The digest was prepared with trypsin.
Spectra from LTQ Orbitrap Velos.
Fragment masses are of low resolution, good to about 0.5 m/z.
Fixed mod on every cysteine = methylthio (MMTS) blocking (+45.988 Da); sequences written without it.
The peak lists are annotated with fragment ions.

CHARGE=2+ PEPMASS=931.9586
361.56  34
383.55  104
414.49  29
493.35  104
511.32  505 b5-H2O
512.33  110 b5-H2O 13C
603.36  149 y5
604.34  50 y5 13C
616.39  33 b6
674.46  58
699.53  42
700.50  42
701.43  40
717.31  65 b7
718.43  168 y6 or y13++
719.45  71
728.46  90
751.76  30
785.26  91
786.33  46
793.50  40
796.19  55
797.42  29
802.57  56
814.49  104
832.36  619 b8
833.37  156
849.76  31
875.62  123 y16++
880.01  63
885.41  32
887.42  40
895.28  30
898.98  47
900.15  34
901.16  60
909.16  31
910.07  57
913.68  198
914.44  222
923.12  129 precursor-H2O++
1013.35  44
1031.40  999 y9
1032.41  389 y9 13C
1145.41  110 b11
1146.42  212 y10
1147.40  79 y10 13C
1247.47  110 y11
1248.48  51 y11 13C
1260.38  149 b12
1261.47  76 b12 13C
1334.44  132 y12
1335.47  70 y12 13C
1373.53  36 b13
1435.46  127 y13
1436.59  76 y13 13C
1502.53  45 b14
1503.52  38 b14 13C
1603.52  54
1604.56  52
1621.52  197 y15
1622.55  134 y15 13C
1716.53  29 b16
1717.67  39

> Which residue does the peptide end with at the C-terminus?
K, that is, lysine.

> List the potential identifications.
LKGETSTDPTDDLETLK (probable, 90%)

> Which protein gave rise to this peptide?
Uncharacterized protein (BEMITA_LOCUS12434, A0A9P0AL26), residues 28 to 44.

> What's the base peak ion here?
The annotation at m/z 1031.40 is y9, which stands for the last 9 residues (PTDDLETLK), charge 1+.

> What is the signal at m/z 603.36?
What appears at m/z 603.36 is y5, namely the last 5 residues (LETLK), charge 1+.

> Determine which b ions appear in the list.
b6, b7, b8, b11, b12, b13, b14 and b16.